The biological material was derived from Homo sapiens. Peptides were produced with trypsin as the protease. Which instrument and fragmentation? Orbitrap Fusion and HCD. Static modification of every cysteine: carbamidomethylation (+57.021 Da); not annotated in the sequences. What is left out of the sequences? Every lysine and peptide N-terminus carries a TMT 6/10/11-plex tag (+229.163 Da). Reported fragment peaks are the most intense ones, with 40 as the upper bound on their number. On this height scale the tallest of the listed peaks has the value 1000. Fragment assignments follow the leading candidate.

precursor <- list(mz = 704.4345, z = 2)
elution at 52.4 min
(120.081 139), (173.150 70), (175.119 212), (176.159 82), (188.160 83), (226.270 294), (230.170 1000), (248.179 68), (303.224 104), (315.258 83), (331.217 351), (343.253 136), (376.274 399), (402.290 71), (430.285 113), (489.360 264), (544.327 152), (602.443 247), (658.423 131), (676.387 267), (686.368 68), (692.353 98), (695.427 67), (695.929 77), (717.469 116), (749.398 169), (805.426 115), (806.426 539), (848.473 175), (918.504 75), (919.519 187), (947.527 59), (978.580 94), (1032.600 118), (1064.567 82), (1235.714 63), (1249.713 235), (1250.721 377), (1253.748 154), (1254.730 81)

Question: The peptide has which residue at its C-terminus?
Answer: K, lysine.

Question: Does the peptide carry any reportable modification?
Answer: No modifications to list.

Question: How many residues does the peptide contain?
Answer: Residues: 8.

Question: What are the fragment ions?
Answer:
* 376.274 = y1 +K
* 489.360 = y2 +I
* 602.443 = y3 +I
* 717.469 = y4 +D
* 978.580 = y6 +NF
* 331.217 = b1 +T
* 430.285 = b2 +V
* 544.327 = b3 +N
* 806.426 = b5 +FD
* 1032.600 = b7 +II
* 303.224 = a1
* 402.290 = a2
* 695.427 = prec-H2O++
* 120.081 = immonium F
* 230.170 = intact tag
* 695.929 = prec-H2O++ isotope

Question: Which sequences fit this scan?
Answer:
  TVNFDIIK, probability 99%

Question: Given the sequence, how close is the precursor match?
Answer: Compared with the calculated m/z (704.4342), the error amounts to +0.4 ppm.

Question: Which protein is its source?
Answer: Origin recognition complex subunit 5 (ORC5, O43913), residues 422 to 429.

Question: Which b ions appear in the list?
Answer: b1, b2, b3, b5 and b7.